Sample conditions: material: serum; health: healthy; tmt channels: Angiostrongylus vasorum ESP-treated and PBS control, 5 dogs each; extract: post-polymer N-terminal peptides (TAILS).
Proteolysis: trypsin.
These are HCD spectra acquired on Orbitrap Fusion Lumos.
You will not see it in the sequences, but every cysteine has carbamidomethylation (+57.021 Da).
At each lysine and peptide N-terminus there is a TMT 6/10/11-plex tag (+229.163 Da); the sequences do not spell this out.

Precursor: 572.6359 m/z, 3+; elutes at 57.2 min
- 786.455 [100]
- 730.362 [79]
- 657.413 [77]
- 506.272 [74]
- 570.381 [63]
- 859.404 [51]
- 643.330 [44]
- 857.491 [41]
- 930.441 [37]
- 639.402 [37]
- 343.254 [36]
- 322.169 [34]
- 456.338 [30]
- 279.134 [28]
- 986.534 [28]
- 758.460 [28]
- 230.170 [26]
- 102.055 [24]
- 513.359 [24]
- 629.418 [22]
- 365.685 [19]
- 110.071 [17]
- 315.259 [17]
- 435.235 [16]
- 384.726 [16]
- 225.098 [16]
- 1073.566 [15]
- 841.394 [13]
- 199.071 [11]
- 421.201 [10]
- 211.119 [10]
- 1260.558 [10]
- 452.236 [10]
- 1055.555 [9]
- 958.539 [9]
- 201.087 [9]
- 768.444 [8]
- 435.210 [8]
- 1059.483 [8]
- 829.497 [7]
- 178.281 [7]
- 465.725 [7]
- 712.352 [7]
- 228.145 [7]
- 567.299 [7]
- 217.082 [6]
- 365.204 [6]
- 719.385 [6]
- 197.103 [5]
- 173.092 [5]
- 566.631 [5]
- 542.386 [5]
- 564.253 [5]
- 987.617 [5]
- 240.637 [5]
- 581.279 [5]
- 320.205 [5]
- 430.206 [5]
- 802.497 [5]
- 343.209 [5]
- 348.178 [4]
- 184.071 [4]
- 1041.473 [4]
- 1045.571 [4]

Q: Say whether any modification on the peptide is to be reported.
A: No modification to report.

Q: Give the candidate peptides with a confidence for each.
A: {"ILGGSEAESHARPY": "confident, 99%"}

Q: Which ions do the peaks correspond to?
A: {"279.13": "y2", "435.24": "y3", "506.27": "y4", "643.33": "y5", "322.17": "y5^2", "730.36": "y6", "365.69": "y6^2", "859.40": "y7", "430.21": "y7^2", "930.44": "y8", "465.73": "y8^2", "1059.48": "y9", "1260.56": "y12", "343.25": "b1", "456.34": "b2", "513.36": "b3", "570.38": "b4", "657.41": "b5", "786.46": "b6", "857.49": "b7", "986.53": "b8", "1073.57": "b9", "719.39": "b12^2", "712.35": "y6-H2O", "841.39": "y7-H2O", "421.20": "y7-H2O^2", "1041.47": "y9-H2O", "639.40": "b5-H2O", "768.44": "b6-H2O", "1055.56": "b9-H2O", "315.26": "a1", "542.39": "a4", "629.42": "a5", "758.46": "a6", "829.50": "a7", "958.54": "a8", "1045.57": "a9", "566.63": "parent-H2O^3", "173.09": "internal-EA-CO", "197.10": "internal-SH-CO", "199.07": "internal-SE-H2O", "201.09": "internal-EA", "217.08": "internal-SE", "225.10": "internal-SH", "228.15": "internal-AR", "365.20": "internal-HAR", "452.24": "internal-SHAR", "102.06": "Imm-E", "110.07": "Imm-H", "230.17": "intact tag"}

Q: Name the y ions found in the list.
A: y2, y3, y4, y5, y6, y7, y8, y9 and y12.

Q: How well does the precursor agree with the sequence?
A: The m/z calculates to 572.6353, so the error is +1.0 ppm.